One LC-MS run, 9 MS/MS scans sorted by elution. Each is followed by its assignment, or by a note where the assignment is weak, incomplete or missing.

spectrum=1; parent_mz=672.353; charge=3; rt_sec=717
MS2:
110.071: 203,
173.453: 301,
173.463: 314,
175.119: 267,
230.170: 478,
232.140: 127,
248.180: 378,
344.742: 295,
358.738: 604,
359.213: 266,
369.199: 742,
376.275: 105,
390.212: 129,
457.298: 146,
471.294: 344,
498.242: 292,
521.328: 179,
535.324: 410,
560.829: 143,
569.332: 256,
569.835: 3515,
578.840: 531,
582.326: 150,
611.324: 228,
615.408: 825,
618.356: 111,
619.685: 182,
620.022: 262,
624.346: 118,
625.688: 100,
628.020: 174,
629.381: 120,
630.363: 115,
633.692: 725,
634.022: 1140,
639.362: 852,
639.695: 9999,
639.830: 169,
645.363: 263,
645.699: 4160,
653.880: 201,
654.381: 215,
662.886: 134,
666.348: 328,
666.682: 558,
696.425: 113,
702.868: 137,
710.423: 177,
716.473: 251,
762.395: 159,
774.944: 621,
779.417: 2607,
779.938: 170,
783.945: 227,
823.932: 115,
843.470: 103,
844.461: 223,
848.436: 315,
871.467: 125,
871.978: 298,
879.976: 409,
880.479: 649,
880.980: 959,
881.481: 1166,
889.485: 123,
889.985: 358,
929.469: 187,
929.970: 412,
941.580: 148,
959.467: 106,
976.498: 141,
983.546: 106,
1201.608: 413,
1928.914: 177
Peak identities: parent-H3PO4+++ (639.695); b6-H3PO4++ (569.835); y7 (779.417); y3 (369.199); b10-H3PO4++ (774.944); b2++ (358.738); parent-NH3+++ (666.682); cleaved tag (230.170); y11-H3PO4 (1201.608); b5++ (535.324); b4++ (471.294); parent-H2O+++ (666.348); y8-H3PO4 (848.436); b12-H3PO4++ (871.978); y4 (498.242); y1 (175.119); b1 (359.213); b2 (716.473); y5 (611.324); b8-H3PO4++ isotope (654.381); imm H (110.071); b8-H3PO4++ (653.880); b9-H3PO4++ (710.423); y12-H3PO4++ (779.938); y7-NH3 (762.395); b4 (941.580); y9-H3PO4 (976.498); b8++ (702.868); y7++ (390.212); y2 (232.140); b10++ (823.932); b7-H3PO4++ (618.356); b11-H3PO4++ (843.470)
Candidate peptides:
1) [TMT6plex]-EK[TMT6plex]PQQS[Phospho]PAIEHGR - 0.99
Matched intensity: 59%; Protein: Myeloid leukemia factor 1 (MLF1, P58340); Organism: Homo sapiens

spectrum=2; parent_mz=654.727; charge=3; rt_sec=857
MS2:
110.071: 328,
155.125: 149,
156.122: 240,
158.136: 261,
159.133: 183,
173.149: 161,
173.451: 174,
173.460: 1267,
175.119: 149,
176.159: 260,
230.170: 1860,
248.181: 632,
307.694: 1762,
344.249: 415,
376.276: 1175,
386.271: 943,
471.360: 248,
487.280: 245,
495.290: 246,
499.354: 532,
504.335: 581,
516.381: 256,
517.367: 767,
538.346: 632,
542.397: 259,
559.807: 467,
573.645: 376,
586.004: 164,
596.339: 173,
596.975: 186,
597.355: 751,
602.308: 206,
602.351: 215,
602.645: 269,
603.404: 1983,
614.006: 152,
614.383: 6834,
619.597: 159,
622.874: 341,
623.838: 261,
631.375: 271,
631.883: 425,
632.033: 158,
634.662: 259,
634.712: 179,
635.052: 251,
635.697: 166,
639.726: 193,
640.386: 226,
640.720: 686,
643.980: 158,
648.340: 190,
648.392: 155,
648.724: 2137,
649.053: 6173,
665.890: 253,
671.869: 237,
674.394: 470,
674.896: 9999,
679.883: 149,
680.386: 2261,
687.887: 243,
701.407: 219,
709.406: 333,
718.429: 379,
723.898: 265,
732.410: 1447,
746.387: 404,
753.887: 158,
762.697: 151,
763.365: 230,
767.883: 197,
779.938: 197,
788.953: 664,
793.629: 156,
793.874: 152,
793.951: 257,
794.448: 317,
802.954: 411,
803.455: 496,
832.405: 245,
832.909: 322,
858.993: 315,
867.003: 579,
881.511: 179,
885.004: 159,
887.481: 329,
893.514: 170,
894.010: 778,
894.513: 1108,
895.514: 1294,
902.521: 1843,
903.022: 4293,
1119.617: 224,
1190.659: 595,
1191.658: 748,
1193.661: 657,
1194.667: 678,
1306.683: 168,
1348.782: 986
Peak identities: y8++ (674.896); b3 (614.383); parent-NH3+++ (649.053); b8++ (680.386); parent-H2O+++ (648.724); y3 (603.404); cleaved tag (230.170); b3++ (307.694); y9++ (732.410); y1 (376.276); y8 (1348.782); b1 (386.271); b3-NH3 (597.355); y10++ (788.953); y5++ (538.346); y2 (504.335); b2 (499.354); y4 (718.429); b7++ (622.874); b6 (887.481); b10++ isotope (794.448); y7++ (631.375); y9-NH3++ (723.898); b10++ (793.951); y8-H2O++ (665.890); a2 (471.360); b8-NH3++ (671.869); b4 (701.407); y10-H2O++ (779.938)
Candidate peptides:
1) [TMT6plex]-RLN[Deamidated]SGEK[TMT6plex]DVQK[TMT6plex] - 0.99
Matched intensity: 60%; Protein: Semenogelin-2 (SEMG2, Q02383); Organism: Homo sapiens

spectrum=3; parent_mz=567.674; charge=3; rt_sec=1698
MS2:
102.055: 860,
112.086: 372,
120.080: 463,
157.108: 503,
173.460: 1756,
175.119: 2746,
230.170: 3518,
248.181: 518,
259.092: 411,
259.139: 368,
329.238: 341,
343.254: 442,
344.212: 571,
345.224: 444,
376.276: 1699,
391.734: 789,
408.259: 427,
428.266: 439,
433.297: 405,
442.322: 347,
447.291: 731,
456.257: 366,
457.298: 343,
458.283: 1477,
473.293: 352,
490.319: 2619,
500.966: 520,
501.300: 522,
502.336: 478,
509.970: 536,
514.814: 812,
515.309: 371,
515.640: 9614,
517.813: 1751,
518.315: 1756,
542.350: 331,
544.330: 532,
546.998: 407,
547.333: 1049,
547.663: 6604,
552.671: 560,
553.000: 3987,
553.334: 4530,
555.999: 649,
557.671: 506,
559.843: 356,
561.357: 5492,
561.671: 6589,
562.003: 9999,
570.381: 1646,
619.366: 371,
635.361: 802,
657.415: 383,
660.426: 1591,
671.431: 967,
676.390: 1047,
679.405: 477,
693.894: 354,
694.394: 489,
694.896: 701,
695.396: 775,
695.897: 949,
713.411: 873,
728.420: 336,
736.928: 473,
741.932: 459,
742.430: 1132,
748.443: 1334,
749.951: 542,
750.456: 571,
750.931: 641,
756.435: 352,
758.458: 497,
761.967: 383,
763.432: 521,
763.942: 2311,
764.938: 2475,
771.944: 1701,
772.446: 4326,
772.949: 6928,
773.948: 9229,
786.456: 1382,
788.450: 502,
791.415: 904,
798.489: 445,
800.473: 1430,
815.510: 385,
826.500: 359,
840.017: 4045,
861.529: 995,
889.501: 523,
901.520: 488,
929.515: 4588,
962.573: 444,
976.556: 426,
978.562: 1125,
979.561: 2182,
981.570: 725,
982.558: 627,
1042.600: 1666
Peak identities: -
Candidate peptides: unassigned

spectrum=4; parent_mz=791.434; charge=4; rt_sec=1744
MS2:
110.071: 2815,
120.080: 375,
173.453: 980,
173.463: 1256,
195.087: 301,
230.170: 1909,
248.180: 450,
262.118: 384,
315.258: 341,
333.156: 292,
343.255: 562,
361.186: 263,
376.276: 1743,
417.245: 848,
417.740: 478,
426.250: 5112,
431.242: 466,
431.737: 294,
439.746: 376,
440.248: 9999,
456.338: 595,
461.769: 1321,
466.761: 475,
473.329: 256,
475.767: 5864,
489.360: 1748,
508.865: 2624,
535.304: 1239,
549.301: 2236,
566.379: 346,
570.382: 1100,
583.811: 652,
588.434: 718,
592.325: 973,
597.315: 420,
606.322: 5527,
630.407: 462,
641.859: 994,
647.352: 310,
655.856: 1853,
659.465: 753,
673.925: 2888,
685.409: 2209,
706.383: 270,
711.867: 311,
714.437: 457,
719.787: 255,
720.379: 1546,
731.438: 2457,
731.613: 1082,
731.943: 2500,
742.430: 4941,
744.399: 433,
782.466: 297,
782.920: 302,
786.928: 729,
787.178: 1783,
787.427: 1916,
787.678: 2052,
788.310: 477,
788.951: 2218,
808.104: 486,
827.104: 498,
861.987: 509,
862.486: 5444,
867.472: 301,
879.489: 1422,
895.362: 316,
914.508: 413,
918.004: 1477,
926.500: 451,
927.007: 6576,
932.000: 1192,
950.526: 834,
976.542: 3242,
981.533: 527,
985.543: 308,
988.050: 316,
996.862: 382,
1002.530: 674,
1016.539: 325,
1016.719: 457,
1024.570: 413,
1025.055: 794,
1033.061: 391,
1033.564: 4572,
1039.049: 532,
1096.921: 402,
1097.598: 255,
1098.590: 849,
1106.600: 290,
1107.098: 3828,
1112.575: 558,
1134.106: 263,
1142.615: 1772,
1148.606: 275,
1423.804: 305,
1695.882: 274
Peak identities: b6++ (440.248); y12++ (927.007); b7++ (475.767); b9++ (606.322); y11++ (862.486); b5 (742.430); y14++ (1033.564); y15++ (1107.098); y13++ (976.542); y8++ (673.925); imm H (110.071); y5++ (508.865); y9++ isotope (731.943); y9++ (731.438); b8++ (549.301); y10++ (788.951); b4 (685.409); parent-NH3++++ 2nd isotope (787.678); parent-NH3++++ isotope (787.427); cleaved tag (230.170); b10++ (655.856); parent-NH3++++ (787.178); y16++ (1142.615); y2 (489.360); y1 (376.276); b11++ (720.379); y12-H2O++ (918.004); b6 (879.489); b3 (570.382); y15-NH3++ (1098.590); b7 (950.526); y14-NH3++ (1025.055); y4 (659.465); parent-H2O++++ (786.928); y3 (588.434); b2 (456.338); b1 (343.255); b7-H2O++ (466.761); b6-H2O++ (431.242); y7++ (630.407); a5 (714.437); y5 (1016.719); b9-H2O++ (597.315); FN internal (262.118); imm F (120.080); y6++ (566.379); a1 (315.258); b11-NH3++ (711.867); GH internal (195.087); b6-NH3++ (431.737); AFN internal (333.156); FNV internal (361.186); y16-NH3++ (1134.106); b8 (1097.598)
Candidate peptides:
1) [TMT6plex]-ILNN[Deamidated]GHAFNVEFDDSQDK[TMT6plex]AVLK[TMT6plex] - 0.99
Matched intensity: 78%; Protein: Carbonic anhydrase 2 (CA2, P00918); Organism: Homo sapiens

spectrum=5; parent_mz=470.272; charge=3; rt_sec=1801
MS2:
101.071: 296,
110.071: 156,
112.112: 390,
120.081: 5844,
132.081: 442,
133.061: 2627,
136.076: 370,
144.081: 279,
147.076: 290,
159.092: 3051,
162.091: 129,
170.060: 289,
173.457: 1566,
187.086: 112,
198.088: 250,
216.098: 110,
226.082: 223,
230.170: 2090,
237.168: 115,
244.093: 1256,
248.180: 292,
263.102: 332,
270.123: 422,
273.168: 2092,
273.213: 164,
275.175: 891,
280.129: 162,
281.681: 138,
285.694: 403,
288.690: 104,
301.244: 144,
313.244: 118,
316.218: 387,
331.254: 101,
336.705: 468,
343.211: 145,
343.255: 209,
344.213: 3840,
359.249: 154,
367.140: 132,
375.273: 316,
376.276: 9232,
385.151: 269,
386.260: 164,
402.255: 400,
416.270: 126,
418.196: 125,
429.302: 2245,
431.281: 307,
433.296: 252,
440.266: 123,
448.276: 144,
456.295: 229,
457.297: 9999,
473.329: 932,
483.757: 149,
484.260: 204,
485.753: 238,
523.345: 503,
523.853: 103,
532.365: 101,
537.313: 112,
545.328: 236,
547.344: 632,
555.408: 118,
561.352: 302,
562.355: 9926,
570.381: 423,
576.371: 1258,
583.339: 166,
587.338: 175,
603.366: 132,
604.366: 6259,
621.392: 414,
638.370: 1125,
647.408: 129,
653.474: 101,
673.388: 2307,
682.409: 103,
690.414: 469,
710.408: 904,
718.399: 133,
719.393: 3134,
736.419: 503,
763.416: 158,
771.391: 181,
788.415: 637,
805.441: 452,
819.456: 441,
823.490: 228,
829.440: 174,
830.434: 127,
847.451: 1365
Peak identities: b2 (457.297); y2 (562.355); y1 (376.276); b3 (604.366); imm F (120.081); b1 (344.213); b4 (719.393); imm W (159.092); y3-NH3 (673.388); a2 (429.302); y2-NH3++ (273.168); cleaved tag (230.170); b5 (847.451); a3 (576.371); N[Deamidated]Q internal (244.093); y4-NH3 (788.415); y3 (690.414); y4 (805.441); a5 (819.456); a1 (316.218); FN[Deamidated] internal (263.102); imm Q (101.071); y2-NH3 (545.328); b3-NH3 (587.338); b5-H2O (829.440); y1-NH3 (359.249); y2++ (281.681); b2-NH3 (440.266); N[Deamidated]Q-CO internal (216.098)
Candidate peptides:
1) [TMT6plex]-NLFN[Deamidated]QWK[TMT6plex] - 0.99
Matched intensity: 76%; Protein: A-kinase anchor protein 4 (AKAP4, Q5JQC9); Organism: Homo sapiens

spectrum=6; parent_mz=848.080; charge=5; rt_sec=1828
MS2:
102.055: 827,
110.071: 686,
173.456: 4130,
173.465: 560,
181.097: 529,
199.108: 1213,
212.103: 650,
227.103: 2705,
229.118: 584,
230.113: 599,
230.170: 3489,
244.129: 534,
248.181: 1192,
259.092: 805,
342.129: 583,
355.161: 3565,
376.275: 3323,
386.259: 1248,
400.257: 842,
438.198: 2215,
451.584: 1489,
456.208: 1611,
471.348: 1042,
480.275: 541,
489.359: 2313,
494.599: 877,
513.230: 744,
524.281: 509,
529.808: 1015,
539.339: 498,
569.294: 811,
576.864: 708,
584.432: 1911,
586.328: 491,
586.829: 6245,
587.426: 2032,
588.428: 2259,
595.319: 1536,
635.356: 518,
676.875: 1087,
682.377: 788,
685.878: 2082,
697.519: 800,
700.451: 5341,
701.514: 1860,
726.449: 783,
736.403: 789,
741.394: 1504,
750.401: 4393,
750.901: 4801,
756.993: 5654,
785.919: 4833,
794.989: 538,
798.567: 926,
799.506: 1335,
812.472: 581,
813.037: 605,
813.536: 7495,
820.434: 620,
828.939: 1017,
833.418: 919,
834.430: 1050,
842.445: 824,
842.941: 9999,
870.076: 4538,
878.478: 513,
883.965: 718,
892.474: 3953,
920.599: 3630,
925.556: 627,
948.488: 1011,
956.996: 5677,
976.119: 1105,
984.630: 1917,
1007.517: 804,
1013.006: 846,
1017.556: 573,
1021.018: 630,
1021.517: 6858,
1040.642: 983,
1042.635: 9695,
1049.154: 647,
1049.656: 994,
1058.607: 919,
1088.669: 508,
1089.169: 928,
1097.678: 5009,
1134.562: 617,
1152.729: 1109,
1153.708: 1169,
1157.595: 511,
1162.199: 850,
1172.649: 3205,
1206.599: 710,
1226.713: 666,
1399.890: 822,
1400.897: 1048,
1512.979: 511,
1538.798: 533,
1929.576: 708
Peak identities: b11++ (842.941); y7 (1042.635); y10++ (813.536); b14++ (1021.517); b6++ (586.829); b13++ (956.996); y9++ (756.993); y8++ (700.451); y15++ (1097.678); b10++ (785.919); b9++ isotope (750.901); y11++ (870.076); b9++ (750.401); b12++ (892.474); y12++ (920.599); PEQ internal (355.161); cleaved tag (230.170); y1 (376.275); b6 (1172.649); EP internal (227.103); y2 (489.359); y3 (588.428); b8++ (685.878); b1 (587.426); y13++ (984.630); LIK[TMT6plex] internal (584.432); y4 (701.514); PEQT internal (456.208); b9-H2O++ (741.394); b3 (799.506); PT internal (199.108); y13-NH3++ (976.119); b8-H2O++ (676.875); b11-NH3++ (834.430); y8 isotope (1400.897); y2-H2O (471.348); b5++ (529.808); b13-NH3++ (948.488); y14++ isotope (1049.656); y14-NH3++ (1040.642); y15-NH3++ (1089.169); b5 (1058.607); y16++ (1162.199); b14-NH3++ (1013.006); b3++ (400.257); imm E (102.055); y8 (1399.890); PEQTL internal (569.294); EE internal (259.092); LLIK[TMT6plex] internal (697.519); PEQTLL internal (682.377); PTEAN internal (513.230); b12-NH3++ (883.965); y17++ (1226.713); NP internal (212.103); y14++ (1049.154); b16++ (1134.562); QT internal (230.113); VE internal (229.118); PED internal (342.129); b4++ (480.275); PT-H2O internal (181.097); b7++ (635.356); y9 (1512.979); y15-H2O++ (1088.669)
Candidate peptides:
1) [TMT6plex]-K[TMT6plex]PDC[Carbamidomethyl]VNPTEANVEEPEQTLLIK[TMT6plex]PEDIVLK[TMT6plex] picked at isotope +1 - 0.99
Matched intensity: 82%; Protein: EF-hand domain-containing family member B (EFHB, Q8N7U6); Organism: Homo sapiens

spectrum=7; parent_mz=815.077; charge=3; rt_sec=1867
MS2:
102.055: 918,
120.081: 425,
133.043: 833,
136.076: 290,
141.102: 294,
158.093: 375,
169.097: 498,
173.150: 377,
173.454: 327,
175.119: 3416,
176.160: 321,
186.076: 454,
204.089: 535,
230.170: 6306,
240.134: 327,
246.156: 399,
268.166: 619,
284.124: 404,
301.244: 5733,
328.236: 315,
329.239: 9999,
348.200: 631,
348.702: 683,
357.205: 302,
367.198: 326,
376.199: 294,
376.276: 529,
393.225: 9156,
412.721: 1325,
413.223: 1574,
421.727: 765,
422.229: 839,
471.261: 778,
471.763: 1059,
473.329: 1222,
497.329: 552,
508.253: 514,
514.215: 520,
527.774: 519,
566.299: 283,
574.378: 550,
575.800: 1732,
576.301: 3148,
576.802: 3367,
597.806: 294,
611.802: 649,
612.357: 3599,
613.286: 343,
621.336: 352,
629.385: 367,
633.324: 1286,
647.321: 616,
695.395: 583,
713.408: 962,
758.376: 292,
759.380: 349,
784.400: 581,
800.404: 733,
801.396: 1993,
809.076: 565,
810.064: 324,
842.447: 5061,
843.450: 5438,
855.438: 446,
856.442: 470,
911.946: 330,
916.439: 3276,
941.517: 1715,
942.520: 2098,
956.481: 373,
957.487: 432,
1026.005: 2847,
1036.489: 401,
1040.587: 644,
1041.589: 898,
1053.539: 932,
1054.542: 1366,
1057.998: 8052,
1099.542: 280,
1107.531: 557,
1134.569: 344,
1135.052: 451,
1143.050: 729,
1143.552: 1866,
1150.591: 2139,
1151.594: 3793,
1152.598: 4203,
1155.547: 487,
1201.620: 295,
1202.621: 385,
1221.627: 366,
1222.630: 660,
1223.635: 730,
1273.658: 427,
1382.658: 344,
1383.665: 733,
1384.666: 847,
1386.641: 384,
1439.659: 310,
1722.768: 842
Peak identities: -
Candidate peptides: unidentified

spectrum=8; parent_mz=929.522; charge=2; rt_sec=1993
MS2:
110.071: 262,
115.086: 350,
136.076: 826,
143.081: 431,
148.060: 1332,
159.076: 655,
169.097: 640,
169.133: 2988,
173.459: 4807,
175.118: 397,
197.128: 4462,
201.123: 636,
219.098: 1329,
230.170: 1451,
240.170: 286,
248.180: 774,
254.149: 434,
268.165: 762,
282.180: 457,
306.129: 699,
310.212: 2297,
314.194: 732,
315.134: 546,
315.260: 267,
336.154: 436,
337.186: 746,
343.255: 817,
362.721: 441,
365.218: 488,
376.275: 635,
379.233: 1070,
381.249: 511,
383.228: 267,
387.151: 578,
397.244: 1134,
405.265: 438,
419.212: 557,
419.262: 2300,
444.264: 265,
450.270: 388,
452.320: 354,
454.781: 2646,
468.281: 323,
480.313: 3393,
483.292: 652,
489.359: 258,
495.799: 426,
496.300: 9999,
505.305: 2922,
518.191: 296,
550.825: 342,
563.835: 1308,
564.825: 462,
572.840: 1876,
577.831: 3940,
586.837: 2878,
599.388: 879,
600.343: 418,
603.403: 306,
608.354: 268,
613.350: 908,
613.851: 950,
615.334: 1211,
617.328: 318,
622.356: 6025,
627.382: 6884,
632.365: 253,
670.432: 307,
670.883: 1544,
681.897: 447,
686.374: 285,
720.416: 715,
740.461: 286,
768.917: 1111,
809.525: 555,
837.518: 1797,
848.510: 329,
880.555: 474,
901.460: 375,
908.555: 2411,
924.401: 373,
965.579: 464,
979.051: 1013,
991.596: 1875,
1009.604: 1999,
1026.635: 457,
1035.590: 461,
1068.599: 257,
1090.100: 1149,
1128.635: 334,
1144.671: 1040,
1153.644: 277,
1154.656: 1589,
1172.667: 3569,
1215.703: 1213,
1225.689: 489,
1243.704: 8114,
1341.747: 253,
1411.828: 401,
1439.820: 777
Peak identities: b7-H2O++ (496.300); b9 (1243.704); b3 (627.382); b9++ (622.356); PV internal (197.128); b8-H2O++ (577.831); b8 (1172.667); b2 (480.313); PV-CO internal (169.133); b7++ (505.305); b8++ (586.837); b6 (908.555); PVI internal (310.212); b7 (1009.604); b7-H2O (991.596); b5 (837.518); b8-H2O (1154.656); b10++ (670.883); cleaved tag (230.170); y1 (148.060); y2 (219.098); a9 (1215.703); y6 (615.334); PVIS internal (397.244); a8 (1144.671); b9-H2O++ isotope (613.851); b9-H2O++ (613.350); a3 (599.388); imm Y (136.076); b1 (343.255); b11 (1439.820); APV internal (268.165); b11++ (720.416); y3 (306.129); SA internal (159.076); AP internal (169.097); IS internal (201.123); y4 (419.212); a5 (809.525); APVI internal (381.249); b9-H2O (1225.689); a6 (880.555); PLA internal (282.180); ATY internal (336.154); a11 (1411.828); a2 (452.320); PVISA internal (468.281); PLATYA internal (617.328); y7 (686.374); PLAT internal (383.228); a1 (315.260); imm H (110.071)
Candidate peptides:
1) [TMT6plex]-IHFPLATYAPVISAE - 0.99
Matched intensity: 73%

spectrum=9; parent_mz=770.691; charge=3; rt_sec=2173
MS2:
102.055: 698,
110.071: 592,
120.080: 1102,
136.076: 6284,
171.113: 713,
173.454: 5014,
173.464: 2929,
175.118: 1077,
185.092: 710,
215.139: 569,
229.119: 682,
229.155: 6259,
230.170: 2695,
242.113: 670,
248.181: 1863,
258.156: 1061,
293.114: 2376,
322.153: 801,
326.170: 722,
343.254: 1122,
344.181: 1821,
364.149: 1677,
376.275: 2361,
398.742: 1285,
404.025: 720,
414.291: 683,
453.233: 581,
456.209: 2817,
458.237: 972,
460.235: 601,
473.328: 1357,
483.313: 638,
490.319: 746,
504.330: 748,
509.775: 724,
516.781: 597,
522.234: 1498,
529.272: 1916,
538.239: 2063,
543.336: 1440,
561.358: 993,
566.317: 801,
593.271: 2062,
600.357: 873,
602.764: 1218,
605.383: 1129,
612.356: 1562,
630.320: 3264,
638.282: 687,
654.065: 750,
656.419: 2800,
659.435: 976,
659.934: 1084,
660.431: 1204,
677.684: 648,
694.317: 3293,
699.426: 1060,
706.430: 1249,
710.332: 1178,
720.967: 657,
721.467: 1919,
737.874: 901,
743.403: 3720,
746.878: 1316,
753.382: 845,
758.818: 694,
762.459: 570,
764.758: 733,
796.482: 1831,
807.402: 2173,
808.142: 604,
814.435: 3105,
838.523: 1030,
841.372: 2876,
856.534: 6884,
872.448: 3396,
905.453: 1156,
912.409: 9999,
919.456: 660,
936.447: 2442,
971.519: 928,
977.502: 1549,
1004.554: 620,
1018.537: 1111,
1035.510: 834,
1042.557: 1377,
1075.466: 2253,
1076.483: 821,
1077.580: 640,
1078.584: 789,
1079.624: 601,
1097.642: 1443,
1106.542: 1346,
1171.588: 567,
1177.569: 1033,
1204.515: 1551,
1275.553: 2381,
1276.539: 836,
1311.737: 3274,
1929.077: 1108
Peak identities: b6 (912.409); imm Y (136.076); y7-CH4SO (743.403); y8-CH4SO (872.448); y6 (694.317); y6-CH4SO (630.320); b6-H3PO4 (814.435); b5 (841.372); cleaved tag (230.170); y8 (936.447); b9 (1275.553); b7 (1075.466); y7 (807.402); y5 (593.271); y5-CH4SO (529.272); ELT internal (344.181); AYE internal (364.149); b4-H3PO4 (612.356); b8 (1204.515); b7-H3PO4 (977.502); y4 (522.234); y10-CH4SO (1042.557); y10 (1106.542); b4 (710.332); b1 (343.254); y1 (175.118); y2-CH4SO (258.156); b9-H3PO4 (1177.569); y4-CH4SO (458.237); y9-CH4SO (971.519); y9 (1035.510); y2 (322.153); ELT-H2O internal (326.170); imm E (102.055); b2 (414.291); b3-H3PO4 (483.313); y11-CH4SO (1171.588)
Candidate peptides:
1) [TMT6plex]-IAS[Phospho]EMAYEAVELTAAEM[Oxidation]R - 0.99
Matched intensity: 47%; Protein: A-kinase anchor protein 4 (AKAP4, Q5JQC9); Organism: Homo sapiens

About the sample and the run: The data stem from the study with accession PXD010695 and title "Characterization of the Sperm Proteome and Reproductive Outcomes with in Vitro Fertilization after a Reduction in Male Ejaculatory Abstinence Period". The analysed material came from Homo sapiens. Sample conditions: material: sperm from semen; clinical group: normal. Proteins were digested with trypsin. Instrument and fragmentation method: Orbitrap Fusion, HCD.